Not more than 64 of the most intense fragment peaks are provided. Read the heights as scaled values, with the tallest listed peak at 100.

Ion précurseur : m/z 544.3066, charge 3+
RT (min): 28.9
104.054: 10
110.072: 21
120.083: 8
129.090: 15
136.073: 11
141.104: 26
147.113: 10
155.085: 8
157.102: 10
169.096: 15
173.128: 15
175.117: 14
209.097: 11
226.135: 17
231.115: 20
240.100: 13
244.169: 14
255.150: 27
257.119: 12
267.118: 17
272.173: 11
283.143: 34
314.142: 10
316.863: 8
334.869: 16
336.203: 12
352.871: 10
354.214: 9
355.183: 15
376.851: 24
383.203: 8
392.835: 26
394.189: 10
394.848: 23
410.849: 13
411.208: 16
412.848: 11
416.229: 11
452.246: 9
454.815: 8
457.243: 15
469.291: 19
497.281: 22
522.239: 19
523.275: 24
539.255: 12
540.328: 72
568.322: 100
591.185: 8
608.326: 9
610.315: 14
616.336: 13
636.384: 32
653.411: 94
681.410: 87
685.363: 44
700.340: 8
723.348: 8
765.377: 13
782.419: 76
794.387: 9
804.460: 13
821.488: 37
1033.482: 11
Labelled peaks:
y1: 147.113
y2: 244.169
y6: 685.363
y7: 782.419
b5: 497.281
b6: 568.322
b7: 681.410
y3-H2O: 354.214
y7-NH3: 765.377
y7-NH3++: 383.203
a5: 469.291
a6: 540.328
a7: 653.411
internal-PGQ: 283.143
Putative IDs:
1) RPSGVALPAPGQQQPK (confidence 90%)
Modified residues: none
Formula: C71H119N23O21
Share of listed intensity explained: 45%
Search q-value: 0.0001
Species: Corynebacterium glutamicum

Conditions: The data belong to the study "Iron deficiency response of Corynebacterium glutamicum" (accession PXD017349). The biological source of the sample is Corynebacterium glutamicum ATCC 13032. Experimental condition: strain: ATCC 13032; genotype: wild type; material: cells; medium: glucose minimal medium; time: late exponential phase; treatment: regular iron; dose: 36 µM iron. Protein digestion was performed with trypsin. Spectrometer: TripleTOF 6600.